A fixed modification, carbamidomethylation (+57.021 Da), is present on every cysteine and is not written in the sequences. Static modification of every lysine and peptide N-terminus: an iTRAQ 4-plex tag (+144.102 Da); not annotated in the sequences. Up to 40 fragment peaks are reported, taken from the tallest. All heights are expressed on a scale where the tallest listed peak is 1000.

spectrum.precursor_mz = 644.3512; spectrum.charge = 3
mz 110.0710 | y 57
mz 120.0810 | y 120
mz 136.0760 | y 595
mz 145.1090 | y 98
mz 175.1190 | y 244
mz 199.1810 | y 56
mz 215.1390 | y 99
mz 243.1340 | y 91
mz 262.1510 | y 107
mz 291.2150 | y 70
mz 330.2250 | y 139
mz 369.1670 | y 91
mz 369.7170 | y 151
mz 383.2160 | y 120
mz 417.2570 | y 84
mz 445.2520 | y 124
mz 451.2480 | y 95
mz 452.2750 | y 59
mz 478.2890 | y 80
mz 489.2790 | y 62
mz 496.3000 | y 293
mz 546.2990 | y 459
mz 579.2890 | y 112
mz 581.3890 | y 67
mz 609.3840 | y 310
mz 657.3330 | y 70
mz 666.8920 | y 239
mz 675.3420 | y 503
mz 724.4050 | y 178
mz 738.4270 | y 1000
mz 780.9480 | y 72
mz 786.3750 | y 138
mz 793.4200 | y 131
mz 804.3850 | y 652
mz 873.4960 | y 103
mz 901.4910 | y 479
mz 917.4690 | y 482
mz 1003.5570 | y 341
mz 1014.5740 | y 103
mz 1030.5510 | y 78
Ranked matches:
1. HTLLEYLLEEGNLSR - firm
Modified residues: only the fixed ones
Formula: C83[13C]3H139N22[15N]O27
Theoretical neutral mass: 1930.0282 Da
Share of listed intensity explained: 78%
Cleavages seen: 12 of 14
Protein: L-amino-acid oxidase (Il4i1, O09046)
Protein positions: 208-222
Measured neutral mass: 1930.032 Da
Order taken from the database: H1-T2, N12-L13
Fragment assignments:
- 175.1190: y1 +R
- 262.1510: y2 +S
- 489.2790: y4 +NL
- 546.2990: y5 +G
- 675.3420: y6 +E
- 804.3850: y7 +E
- 917.4690: y8 +L
- 1030.5510: y9 +L
- 383.2160: b2 +HT
- 496.3000: b3 +L
- 609.3840: b4 +L
- 738.4270: b5 +E
- 369.7170: b5++
- 901.4910: b6 +Y
- 451.2480: b6++
- 1014.5740: b7 +L
- 657.3330: y6-H2O
- 786.3750: y7-H2O
- 478.2890: b3-H2O
- 581.3890: a4
- 873.4960: a6
- 215.1390: int. TL
- 243.1340: int. LE
- 110.0710: immonium H
- 136.0760: immonium Y
- 145.1090: intact tag

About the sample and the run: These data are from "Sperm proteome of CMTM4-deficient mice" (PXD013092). Derived from Mus musculus. enzyme=trypsin. Recorded on Q Exactive.